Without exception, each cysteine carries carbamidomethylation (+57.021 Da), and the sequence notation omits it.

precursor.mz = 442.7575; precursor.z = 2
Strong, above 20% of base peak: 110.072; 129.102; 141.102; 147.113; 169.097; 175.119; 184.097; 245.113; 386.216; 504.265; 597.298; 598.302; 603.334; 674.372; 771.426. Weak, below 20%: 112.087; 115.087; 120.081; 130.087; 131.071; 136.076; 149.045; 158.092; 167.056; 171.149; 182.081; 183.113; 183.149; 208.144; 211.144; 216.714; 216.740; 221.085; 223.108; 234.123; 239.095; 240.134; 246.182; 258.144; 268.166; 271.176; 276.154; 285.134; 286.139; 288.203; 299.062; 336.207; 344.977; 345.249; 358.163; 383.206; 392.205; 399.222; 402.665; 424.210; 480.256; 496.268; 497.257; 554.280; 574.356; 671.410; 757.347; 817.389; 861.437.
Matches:
1. IPAVK(succ)EK (confidence 0.98)
Modifications: succinylation on K5; Formula: C40H69N9O13; Theoretical neutral mass: 883.5015 Da; Bonds covered: 6 of 6; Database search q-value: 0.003; Order not shown by the fragments: none
Matched peaks: y1+ +K 147.113; y2+ +E 276.154; y3+ +K(succ) 504.265; y4+ +V 603.334; y5+ +A 674.372; y6+ +P 771.426; y6++ 386.216; b2+ +IP 211.144; y1-H2O+ 129.102; y1-NH3+ 130.087; y2-H2O+ 258.144; a2+ 183.149; internal PAV 268.166; internal AVK(succ) 399.222

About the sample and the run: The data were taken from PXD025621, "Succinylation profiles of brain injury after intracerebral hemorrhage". The origin of the sample is Mus musculus. Brain tissue lysed in urea buffer with nicotinamide and trichostatin A, trypsin-digested, succinyllysine peptides enriched with antibody beads, C18 ZipTip desalting; EASY-nLC 1200 reverse-phase gradient, Q Exactive HF(-X) data-dependent HCD, label-free quantification. The protein sample was treated with trypsin for digestion. Spectra were acquired by HCD fragmentation; the instrument was Q Exactive HF.